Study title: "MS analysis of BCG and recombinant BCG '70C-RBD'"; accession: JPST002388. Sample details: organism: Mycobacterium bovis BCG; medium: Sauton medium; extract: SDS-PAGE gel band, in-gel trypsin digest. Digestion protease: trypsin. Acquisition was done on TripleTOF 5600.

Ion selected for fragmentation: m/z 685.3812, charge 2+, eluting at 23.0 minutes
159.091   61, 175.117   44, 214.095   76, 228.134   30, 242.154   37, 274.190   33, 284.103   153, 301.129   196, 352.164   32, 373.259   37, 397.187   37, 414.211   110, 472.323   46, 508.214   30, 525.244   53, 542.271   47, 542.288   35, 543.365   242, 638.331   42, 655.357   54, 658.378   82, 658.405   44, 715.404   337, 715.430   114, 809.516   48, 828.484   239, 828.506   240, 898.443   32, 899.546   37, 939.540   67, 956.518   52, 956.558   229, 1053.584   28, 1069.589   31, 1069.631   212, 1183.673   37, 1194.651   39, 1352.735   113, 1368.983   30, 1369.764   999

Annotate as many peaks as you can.
y1 +R (175.117); y2 +V (274.190); y3 +V (373.259); y4 +V (472.323); y5 +A (543.365); y6 +N[+0.9840] (658.378); y7 +G (715.404); y8 +L (828.484); y9 +Q (956.558); y10 +L (1069.631); y11 +N (1183.673); b2 +WN (301.129); b3 +L (414.211); b4 +Q (542.271); b5 +L (655.357); b8 +GN[+0.9840]A (898.443); y9-NH3 (939.540); b2-NH3 (284.103); b3-NH3 (397.187); b4-NH3 (525.244); b5-NH3 (638.331); p (1369.764); int. NL (228.134); int. LQ (242.154); immonium W (159.091)

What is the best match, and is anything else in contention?
WNLQLGN[+0.9840]AVVVR
How sure: almost certain

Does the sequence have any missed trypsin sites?
Zero missed sites.

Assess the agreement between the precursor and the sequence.
m/z (calc) = 685.3830; error = -2.6 ppm.

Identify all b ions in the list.
b2, b3, b4, b5 and b8.